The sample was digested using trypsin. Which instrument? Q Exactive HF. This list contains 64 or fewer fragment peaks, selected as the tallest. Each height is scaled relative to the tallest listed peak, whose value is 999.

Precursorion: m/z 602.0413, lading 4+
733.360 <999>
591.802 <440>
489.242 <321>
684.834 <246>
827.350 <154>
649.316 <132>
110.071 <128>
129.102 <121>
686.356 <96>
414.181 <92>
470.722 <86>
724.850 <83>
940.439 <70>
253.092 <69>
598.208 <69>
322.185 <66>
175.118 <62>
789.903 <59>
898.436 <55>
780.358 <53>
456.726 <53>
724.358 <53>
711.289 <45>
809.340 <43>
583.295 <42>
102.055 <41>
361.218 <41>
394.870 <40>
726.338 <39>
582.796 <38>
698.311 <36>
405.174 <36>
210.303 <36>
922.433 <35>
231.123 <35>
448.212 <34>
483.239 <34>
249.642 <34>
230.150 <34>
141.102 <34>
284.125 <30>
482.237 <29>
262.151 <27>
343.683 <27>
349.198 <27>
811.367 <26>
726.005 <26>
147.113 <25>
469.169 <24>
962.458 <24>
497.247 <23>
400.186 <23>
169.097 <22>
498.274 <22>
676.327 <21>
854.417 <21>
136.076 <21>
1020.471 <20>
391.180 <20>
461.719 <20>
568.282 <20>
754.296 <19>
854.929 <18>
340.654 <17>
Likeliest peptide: TKHDSEELPADQRPDTSHVSR - very high
Modified residues: none
Molecular formula: C98H157N33O38
Mass error: -0.3 ppm
Matched intensity: 85%
Assigned peaks: 175.118 (y1); 262.151 (y2); 361.218 (y3); 498.274 (y4); 249.642 (y4(2+)); 686.356 (y6); 343.683 (y6(2+)); 898.436 (y8); 591.802 (y10(2+)); 394.870 (y10(3+)); 649.316 (y11(2+)); 684.834 (y12(2+)); 733.360 (y13(2+)); 489.242 (y13(3+)); 789.903 (y14(2+)); 854.417 (y15(2+)); 962.458 (y17(2+)); 726.005 (y19(3+)); 230.150 (b2); 482.237 (b4); 698.311 (b6); 827.350 (b7); 414.181 (b7(2+)); 940.439 (b8); 470.722 (b8(2+)); 568.282 (y5-NH3); 582.796 (y10-H2O(2+)); 583.295 (y10-NH3(2+)); 676.327 (y12-NH3(2+)); 724.358 (y13-H2O(2+)); 724.850 (y13-NH3(2+)); 349.198 (b3-H2O); 340.654 (b6-H2O(2+)); 809.340 (b7-H2O); 405.174 (b7-H2O(2+)); 922.433 (b8-H2O); 461.719 (b8-H2O(2+)); 1020.471 (b9-NH3); 141.102 (int. PA-CO); 169.097 (int. PA); 253.092 (int. HD); 284.125 (int. PAD); 469.169 (int. HDSE); 497.247 (int. DQRP); 102.055 (imm. E); 110.071 (imm. H); 726.338 (y19(3+) 13C)